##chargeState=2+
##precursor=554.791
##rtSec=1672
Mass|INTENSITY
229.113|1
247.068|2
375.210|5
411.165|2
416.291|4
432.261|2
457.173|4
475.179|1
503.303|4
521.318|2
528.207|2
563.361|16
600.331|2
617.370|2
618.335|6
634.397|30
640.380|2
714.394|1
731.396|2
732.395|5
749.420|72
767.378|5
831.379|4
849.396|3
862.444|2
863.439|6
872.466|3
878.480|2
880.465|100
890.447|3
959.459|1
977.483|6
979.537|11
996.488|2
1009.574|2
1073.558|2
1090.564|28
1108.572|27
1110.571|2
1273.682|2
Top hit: EVMDAFRKI - 99%
Chemical formula: C49H81N13O14S
Explained intensity: 83%
Backbone bonds with an ion: 8 of 8
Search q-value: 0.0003
Protein match: Transcriptional adapter 3 (TADA3, O75528)
Position in protein: 390-398
Organism: Homo sapiens
Measured neutral mass: 1107.567 Da
Order not fixed by the main ion series: none
Assignments: y7 880.465; y6 749.420; y5 634.397; precursor 1108.572; y4 563.361; y8 979.537; b8 977.483; y7-NH3 863.439; y6-NH3 732.395; y6²⁺ 375.210; AFRK internal 503.303; b7-H2O 831.379; y3 416.291; b4-H2O 457.173; b7 849.396; y6-H2O 731.396; FRK internal 432.261; y7-H2O 862.444; MD internal 247.068; b5-H2O 528.207; y5-NH3 617.370; b2 229.113; b8-H2O 959.459; b4 475.179

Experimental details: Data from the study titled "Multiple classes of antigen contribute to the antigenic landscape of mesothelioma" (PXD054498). The sample under study is from Homo sapiens. The sample: material: pleural effusion cells; clinical group: epithelioid malignant pleural mesothelioma; extract: HLA class I peptides (W6/32 immunoprecipitation). No enzymatic digestion preceded the measurement of these peptides. For these measurements the instrument was Bruker Daltonics timsTOF series.